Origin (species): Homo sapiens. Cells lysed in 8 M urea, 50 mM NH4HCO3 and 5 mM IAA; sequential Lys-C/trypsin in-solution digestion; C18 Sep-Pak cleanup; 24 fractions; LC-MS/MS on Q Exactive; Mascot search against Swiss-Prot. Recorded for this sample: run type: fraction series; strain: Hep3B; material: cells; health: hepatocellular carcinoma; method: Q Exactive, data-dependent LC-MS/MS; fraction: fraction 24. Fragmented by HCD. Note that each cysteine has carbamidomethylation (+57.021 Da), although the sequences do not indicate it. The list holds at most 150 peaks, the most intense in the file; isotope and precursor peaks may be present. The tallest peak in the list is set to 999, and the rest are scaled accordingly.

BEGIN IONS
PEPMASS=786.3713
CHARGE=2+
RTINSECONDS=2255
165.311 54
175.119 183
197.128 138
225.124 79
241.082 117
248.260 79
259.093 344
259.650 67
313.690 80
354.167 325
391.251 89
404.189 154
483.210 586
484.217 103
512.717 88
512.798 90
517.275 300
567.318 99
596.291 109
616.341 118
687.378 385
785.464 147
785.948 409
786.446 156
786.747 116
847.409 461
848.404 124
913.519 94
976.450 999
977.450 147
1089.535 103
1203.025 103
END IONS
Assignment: [Gln->pyro-Glu]-QLEEIECAVLNDR, 0.99
Modifications: cyclisation to pyroglutamate on the N-terminus
Monoisotopic mass: 1570.7297 Da
Precursor mass error: -1.1 ppm
Explained intensity: 72%
Bonds covered: 10 of 12
Protein match: Aftiphilin (AFTPH, Q6ULP2)
Order not shown by the fragments: Q1-L2, N11-D12
Peak assignments:
y1: 175.119
y3: 404.189
y4: 517.275
y5: 616.341
y6: 687.378
y7: 847.409
y8: 976.450
y9: 1089.535
b2: 225.124
b3: 354.167
b4: 483.210
b5: 596.291
a2: 197.128
EE-H2O internal: 241.082
EE internal: 259.093
b4 13C: 484.217
y8 13C: 977.450